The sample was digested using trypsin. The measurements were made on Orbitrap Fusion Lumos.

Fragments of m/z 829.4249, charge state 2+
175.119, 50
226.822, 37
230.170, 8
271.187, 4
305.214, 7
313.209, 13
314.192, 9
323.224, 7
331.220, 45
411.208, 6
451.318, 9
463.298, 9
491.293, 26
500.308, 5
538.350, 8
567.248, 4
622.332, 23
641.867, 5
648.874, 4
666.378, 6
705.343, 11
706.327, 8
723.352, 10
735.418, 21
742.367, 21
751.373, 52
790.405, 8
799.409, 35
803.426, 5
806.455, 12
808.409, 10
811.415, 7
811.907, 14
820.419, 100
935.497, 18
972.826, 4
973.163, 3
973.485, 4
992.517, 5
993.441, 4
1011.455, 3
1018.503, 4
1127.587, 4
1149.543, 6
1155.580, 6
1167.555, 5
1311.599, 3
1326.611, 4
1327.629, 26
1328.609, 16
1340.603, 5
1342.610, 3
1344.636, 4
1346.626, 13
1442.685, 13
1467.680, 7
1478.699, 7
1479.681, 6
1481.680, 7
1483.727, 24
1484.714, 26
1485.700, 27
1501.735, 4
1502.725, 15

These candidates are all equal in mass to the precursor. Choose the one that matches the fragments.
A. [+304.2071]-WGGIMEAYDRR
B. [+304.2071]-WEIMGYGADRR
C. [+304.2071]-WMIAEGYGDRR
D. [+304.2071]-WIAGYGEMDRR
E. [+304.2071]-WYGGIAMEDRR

Candidate C. Matched fragment ions of the b and y series: 7 for A, 7 for B, 14 for C, 8 for D and 8 for E.

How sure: near certain, 99%
Fragment matches: 820.419 = parent-H2O(2+), 175.119 = y1, 331.220 = y2, 1327.629 = b9, 491.293 = b1, 1483.727 = b10, 622.332 = b2, 742.367 = b10(2+), 735.418 = b3, 935.497 = b5, 313.209 = y2-H2O, 806.455 = b4, 705.343 = y6-H2O, 723.352 = y6, 314.192 = y2-NH3, 463.298 = a1, 706.327 = y6-NH3, 305.214 = cleaved tag, 1149.543 = y10-H2O, 1155.580 = b7, 1167.555 = y10, 992.517 = b6, 1018.503 = y9-H2O, 1127.587 = a7